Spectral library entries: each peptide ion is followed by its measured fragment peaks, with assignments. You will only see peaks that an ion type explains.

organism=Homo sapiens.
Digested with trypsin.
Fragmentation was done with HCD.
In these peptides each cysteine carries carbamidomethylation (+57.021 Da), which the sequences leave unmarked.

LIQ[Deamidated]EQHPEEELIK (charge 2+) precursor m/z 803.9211
[129.1024,193] [y1-H2O]  [130.0863,287] [y1-NH3]  [147.1129,399] [y1]  [199.1806,800] [a2]  [227.1755,403] [b2]
[243.1339,135] [internal IQ[Deamidated]]  [259.0925,111] [internal Q[Deamidated]E]  [260.1971,251] [y2]  [356.1450,112] [internal PEE]  [356.2180,185] [b3]
[387.1508,119] [internal Q[Deamidated]EQ]  [485.1880,202] [internal PEEE]  [598.2721,301] [internal PEEEL]  [711.3563,109] [internal PEEELI]  [722.3829,186] [a6]
[750.3775,321] [b6]  [857.4613,1000] [y7]  [976.5134,104] [y8-H2O]  [994.5202,251] [y8]  [1234.5570,411] [b10]
[1347.6429,283] [b11]  [1380.6676,182] [y11]
Assignment confidence: almost certain

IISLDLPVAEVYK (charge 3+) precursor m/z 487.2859
[129.1019,280] [y1-H2O]  [136.0750,121] [imm Y]  [147.1127,528] [y1]  [173.1299,352] [internal IS-CO]  [199.1801,804] [a2]
[201.0874,174] [internal AE]  [201.1225,526] [internal IS]  [227.1751,149] [b2]  [229.1194,206] [internal LD]  [310.1756,270] [y2]
[316.1499,744] [internal SLD]  [397.2058,171] [internal PVAE]  [403.2249,689] [y7++]  [409.2414,228] [y3]  [429.2332,278] [internal ISLD]
[542.3202,473] [b5]  [609.3257,1000] [y5]  [655.4039,163] [b6]  [708.3909,543] [y6]  [805.4366,677] [y7]
Assignment confidence: highly likely

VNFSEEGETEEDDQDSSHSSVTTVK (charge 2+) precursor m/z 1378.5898
[129.1022,163] [y1-H2O]  [147.1128,196] [y1]  [214.1188,950] [b2]  [246.1810,167] [y2]  [346.1243,170] [internal SEE]
[347.2296,432] [y3]  [361.1874,362] [b3]  [448.2759,928] [y4]  [547.3465,158] [y5]  [634.3755,385] [y6]
[721.4091,829] [y7]  [858.4678,575] [y8]  [892.3624,362] [b8]  [1025.9375,432] [y19++]  [1032.5315,1000] [y10]
[1090.4478,405] [y20++]  [1147.5529,189] [y11]  [1272.0269,316] [y23++]  [1275.6042,390] [y12]  [1369.5861,935] [prec-H2O++]
[1390.6250,502] [y13]  [1505.6501,441] [y14]  [1634.6912,173] [y15]  [1864.7711,350] [y17]  [2050.8455,171] [y19]
[2051.8491,372] [y19 M+1]
Assignment confidence: almost certain